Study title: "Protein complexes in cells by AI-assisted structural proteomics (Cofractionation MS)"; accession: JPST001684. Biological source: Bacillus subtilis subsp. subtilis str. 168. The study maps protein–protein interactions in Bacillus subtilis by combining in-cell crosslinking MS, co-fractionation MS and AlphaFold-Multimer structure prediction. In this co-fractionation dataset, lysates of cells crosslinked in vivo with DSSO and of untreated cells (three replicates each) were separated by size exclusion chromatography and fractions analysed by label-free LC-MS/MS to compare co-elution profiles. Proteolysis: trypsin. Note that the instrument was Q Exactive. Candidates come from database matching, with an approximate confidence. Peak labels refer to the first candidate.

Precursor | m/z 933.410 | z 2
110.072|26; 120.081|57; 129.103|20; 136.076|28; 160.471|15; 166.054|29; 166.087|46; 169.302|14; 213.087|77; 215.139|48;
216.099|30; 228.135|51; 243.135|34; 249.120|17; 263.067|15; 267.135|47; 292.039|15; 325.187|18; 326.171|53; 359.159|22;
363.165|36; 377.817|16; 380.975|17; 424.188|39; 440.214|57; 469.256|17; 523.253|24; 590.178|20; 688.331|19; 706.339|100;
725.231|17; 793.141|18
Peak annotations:
706.339  y(6)
424.188  b(3)
688.331  y(6)-H2O
110.072  Imm-H
136.076  Imm-Y
First choice: M(+15.99)YIWSHYYTSDVER (confidence 60%); alternatively none of these (confidence 40%)
Neutral mass: 1864.805 Da